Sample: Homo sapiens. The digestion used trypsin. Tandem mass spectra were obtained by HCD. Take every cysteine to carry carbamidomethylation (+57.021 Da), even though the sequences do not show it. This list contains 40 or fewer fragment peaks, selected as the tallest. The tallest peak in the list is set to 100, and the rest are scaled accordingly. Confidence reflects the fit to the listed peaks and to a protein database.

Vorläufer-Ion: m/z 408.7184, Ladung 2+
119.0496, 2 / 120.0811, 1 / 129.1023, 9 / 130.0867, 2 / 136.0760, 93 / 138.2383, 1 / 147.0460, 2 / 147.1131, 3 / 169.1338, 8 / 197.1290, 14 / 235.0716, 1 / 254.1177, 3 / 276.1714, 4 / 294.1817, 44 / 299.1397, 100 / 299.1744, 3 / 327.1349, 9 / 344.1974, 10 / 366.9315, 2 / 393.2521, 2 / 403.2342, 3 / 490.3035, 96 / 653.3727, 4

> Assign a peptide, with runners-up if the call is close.
- YYPVFK	0.99

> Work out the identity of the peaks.
y_1 (147.1131) | y_2 (294.1817) | y_3 (393.2521) | y_4 (490.3035) | y_5 (653.3727) | b_2 (327.1349) | y_1-18 (129.1023) | y_1-17 (130.0867) | y_2-18 (276.1714) | a_2 (299.1397) | int. PV-28 (169.1338) | int. PV (197.1290) | int. PVF (344.1974) | F immonium (120.0811) | Y immonium (136.0760)

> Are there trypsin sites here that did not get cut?
No missed cleavages.

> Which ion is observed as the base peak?
The peak at m/z 299.1397 comes from a_2, that is, the first 2 residues (YY), charge 1+, minus CO.

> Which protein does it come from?
Zinc finger CCHC domain-containing protein 14 (ZCCHC14, Q8WYQ9), residues 313 to 318.

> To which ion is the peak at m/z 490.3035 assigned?
The ion y_4 accounts for m/z 490.3035: the last 4 residues (PVFK), charge 1+.